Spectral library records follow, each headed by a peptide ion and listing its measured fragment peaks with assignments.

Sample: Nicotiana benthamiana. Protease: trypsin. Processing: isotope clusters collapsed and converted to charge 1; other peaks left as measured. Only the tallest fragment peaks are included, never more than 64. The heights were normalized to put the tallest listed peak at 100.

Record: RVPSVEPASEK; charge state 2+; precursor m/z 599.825
102.0554	3 [imm. E]
110.0717	2
129.1024	13 [y1-18]
130.0864	7 [y1-17]
136.0757	3
142.0865	1
147.1128	15 [y1]
157.1085	2
169.0972	2 [int PA]
175.1190	2
199.0713	1 [int SE-18]
217.0817	1 [int SE]
228.1817	2 [a2]
238.1186	2 [int PAS-18]
240.1343	2
256.1292	2 [int PAS]
256.1770	3 [b2]
258.1448	5 [y2-18]
276.1553	5 [y2]
345.1766	1 [y3-18]
363.1871	8 [y3]
367.1607	2
385.1715	1 [int EPAS]
434.2250	2 [y4]
511.3355	1 [a5]
531.2774	16 [y5]
539.3302	4 [b5]
590.8199	2 [p-18^2]
640.3775	4 [a6]
651.3467	1 [b6-17]
668.3730	29 [b6]
808.4673	4 [a8]
836.4630	9 [b8]
883.3899	3
883.4348	2
895.5003	2 [a9]
905.4842	3 [b9-18]
923.4944	7 [b9]
943.4742	3 [y9]
1024.5417	4 [a10]
1025.5251	3
1042.5402	2 [y10]
1052.5375	13 [b10]
1069.5439	2
1181.6157	3
1198.6433	100 [p]
Estimated confidence: 0.99

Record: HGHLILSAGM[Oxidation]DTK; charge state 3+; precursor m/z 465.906
101.0714	8
102.0554	12
110.0717	44 [imm. H]
113.0713	35
116.0710	11 [y2-17^2]
120.0811	15
129.1024	60 [y1-18]
130.0864	17 [y1-17]
131.0817	12
133.0609	100
136.0758	42
141.0658	11
147.1129	26 [y1]
158.0925	26
159.0765	10
161.0744	18
173.1286	11
175.1191	27
185.1650	8
186.0874	10
187.1441	8
189.0694	11
189.0871	9
195.0878	15 [b2]
199.1806	11
201.1235	14
213.5314	17
223.1189	12 [b4^2]
248.1606	31 [y2]
251.1502	10
262.1508	13
309.0394	12
314.1359	32 [b3-18]
332.1466	47 [b3]
336.1663	17
417.2356	17 [a4]
445.2310	100 [b4]
446.2726	9
462.2311	12
498.2557	10
503.2462	13 [y5-64]
530.3201	81 [a5]
539.2820	8
558.3147	76 [b5]
567.2449	26 [y5]
574.2836	16 [y6-64]
638.2815	22 [y6]
645.2911	17
648.3362	18
659.3502	16
661.3156	46 [y7-64]
680.3623	11
725.3136	67 [y7]
744.3595	30
745.3885	63
774.3994	34 [y8-64]
838.3978	30 [y8]
1473.6368	11
1483.6202	57
1501.6322	33
1568.7114	18
1586.7209	53
1596.7070	13
1614.7158	34
Estimated confidence: 0.99